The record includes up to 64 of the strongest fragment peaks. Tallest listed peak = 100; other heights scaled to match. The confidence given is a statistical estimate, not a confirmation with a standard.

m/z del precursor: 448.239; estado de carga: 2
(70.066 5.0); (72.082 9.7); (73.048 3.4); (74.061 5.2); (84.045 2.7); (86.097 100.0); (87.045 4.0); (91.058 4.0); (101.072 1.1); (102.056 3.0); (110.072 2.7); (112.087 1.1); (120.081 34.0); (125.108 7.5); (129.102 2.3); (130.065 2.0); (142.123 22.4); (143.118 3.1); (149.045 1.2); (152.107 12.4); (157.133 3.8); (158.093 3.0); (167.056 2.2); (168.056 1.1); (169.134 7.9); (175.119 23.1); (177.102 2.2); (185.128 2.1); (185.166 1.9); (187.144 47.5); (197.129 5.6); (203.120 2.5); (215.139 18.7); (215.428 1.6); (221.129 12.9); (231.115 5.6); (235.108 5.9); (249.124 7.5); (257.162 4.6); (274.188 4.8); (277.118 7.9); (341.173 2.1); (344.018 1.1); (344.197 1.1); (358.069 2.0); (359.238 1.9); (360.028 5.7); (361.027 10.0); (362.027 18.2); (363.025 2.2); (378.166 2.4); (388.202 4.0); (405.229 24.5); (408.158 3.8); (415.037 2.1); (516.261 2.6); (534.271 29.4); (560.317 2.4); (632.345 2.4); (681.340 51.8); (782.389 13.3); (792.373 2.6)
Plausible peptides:
- LTFEMVR, probability 99%
Mods: none; Calculated mass: 894.4633 Da; Organism: Frankia alni; Residues whose order the peaks leave open: none
Fragment annotation: y1 = 175.119; y2 = 274.188; y3 = 405.229; y4 = 534.271; y5 = 681.340; y5^2 = 341.173; y6 = 782.389; b2 = 215.139; y1-NH3 = 158.093; y2-NH3 = 257.162; y3-NH3 = 388.202; y4-H2O = 516.261; b2-H2O = 197.129; b3-H2O = 344.197; a2 = 187.144; int(MV-CO) = 203.120; int(TF-CO) = 221.129; int(MV) = 231.115; int(TF) = 249.124; int(FE) = 277.118; int(TFE) = 378.166; int(FEM) = 408.158; immonium V = 72.082; immonium T = 74.061; immonium E-H2O = 84.045; immonium L/I = 86.097; immonium E = 102.056; immonium R-NH3 = 112.087; immonium F = 120.081

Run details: The biological material was derived from Frankia alni ACN14a. The digest was prepared with trypsin. Instrument: Q Exactive.